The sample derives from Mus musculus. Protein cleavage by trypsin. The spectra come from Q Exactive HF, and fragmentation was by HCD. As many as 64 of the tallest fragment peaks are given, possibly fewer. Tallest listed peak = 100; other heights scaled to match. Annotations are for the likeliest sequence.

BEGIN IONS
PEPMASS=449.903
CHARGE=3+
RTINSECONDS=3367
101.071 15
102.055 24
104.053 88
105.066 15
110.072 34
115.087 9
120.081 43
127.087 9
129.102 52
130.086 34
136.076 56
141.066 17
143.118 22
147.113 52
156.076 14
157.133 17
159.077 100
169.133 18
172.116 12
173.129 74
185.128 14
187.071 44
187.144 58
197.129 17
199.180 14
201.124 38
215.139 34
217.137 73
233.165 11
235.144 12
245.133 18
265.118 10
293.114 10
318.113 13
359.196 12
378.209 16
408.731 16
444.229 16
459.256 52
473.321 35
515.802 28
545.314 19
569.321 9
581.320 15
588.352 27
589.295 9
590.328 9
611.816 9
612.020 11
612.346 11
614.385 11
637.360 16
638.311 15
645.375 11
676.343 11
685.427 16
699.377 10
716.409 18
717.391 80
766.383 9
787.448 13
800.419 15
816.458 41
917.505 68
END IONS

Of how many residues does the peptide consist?
12 residues long.

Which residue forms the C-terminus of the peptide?
K (lysine).

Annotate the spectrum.
imm. E 102.055
imm. M 104.053
y1-H2O 129.102
y1-NH3 130.086
y1 147.113
a2 159.077
int. TV-CO 173.129
b2 187.071
int. IT-CO 187.144
int. IT-H2O 197.129
int. TV 201.124
int. IT 215.139
int. MI-CO 217.137
int. MI 245.133
b3 318.113
y6++ 359.196
y7++ 408.731
precursor-NH3+++ 444.229
y8++ 459.256
y4 473.321
y9++ 515.802
y10++ 581.320
y5 588.352
y6-H2O 699.377
y6 717.391
y7 816.458
y8 917.505

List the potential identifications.
DAMITVEDGIRK
Estimated confidence: high

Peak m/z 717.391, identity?
m/z 717.391: y6, the last 6 residues (EDGIRK), charge 1+.

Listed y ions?
y1, y4, y5, y6, y7, y8, y9 and y10.